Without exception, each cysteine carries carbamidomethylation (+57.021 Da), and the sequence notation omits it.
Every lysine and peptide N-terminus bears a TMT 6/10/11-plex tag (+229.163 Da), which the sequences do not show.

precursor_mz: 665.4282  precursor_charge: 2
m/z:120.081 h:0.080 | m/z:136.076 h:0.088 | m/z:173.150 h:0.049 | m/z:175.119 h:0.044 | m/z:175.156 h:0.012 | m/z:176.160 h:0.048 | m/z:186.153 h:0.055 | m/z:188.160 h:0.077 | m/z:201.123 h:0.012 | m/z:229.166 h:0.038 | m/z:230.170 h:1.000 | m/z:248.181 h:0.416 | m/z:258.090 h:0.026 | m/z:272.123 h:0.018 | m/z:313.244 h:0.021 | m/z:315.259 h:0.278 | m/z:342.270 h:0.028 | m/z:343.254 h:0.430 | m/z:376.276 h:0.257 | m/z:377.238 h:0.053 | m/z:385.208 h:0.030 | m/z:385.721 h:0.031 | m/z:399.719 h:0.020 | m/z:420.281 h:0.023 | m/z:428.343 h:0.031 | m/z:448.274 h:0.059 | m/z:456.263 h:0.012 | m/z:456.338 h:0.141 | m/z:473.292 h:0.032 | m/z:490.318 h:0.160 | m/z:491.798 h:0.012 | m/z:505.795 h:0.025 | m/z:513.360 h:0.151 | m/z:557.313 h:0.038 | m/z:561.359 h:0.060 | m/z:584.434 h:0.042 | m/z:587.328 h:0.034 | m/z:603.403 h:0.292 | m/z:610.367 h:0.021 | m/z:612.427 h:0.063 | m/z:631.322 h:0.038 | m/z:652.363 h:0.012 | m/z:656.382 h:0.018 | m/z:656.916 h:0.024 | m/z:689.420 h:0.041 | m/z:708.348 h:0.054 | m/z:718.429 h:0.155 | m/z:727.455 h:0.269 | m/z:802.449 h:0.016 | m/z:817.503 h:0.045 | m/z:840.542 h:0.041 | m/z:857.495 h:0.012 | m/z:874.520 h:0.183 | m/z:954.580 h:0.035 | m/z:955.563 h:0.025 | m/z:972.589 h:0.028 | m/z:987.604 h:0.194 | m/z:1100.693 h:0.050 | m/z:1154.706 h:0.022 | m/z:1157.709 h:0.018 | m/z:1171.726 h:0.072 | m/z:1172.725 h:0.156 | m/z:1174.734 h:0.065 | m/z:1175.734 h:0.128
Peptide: IIGVDINK
Confidence: secure
Modified residues: only the fixed ones; Calculated monoisotopic mass: 1328.8433 Da; Mass error: -1.1 ppm; Intensity explained: 65%; Bond coverage: 7 of 7; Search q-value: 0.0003; Source protein: Alcohol dehydrogenase class-3 (ADH5, P11766); Position in protein: 219-226; Protein's organism: Homo sapiens; Order not fixed by the main ion series: none
Fragment assignments: 230.170 [cleaved tag]; 272.123 [internal GVD]; 315.259 [a1]; 343.254 [b1]; 376.276 [y1]; 385.208 [internal IGVD]; 428.343 [a2]; 456.338 [b2]; 473.292 [y2-NH3]; 490.318 [y2]; 513.360 [b3]; 584.434 [a4]; 603.403 [y3]; 612.427 [b4]; 656.916 [parent-NH3++]; 718.429 [y4]; 727.455 [b5]; 817.503 [y5]; 840.542 [b6]; 857.495 [y6-NH3]; 874.520 [y6]; 954.580 [b7]; 987.604 [y7]

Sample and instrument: The analysed material came from Homo sapiens. Sample details: material: lung tissue; clinical group: never-smoker lung adenocarcinoma without EGFR or ALK alteration; extract: tryptic peptides, high-pH reversed-phase fraction, global proteome; fraction: 19. The digesting enzyme was trypsin. Which instrument and fragmentation? Q Exactive and HCD.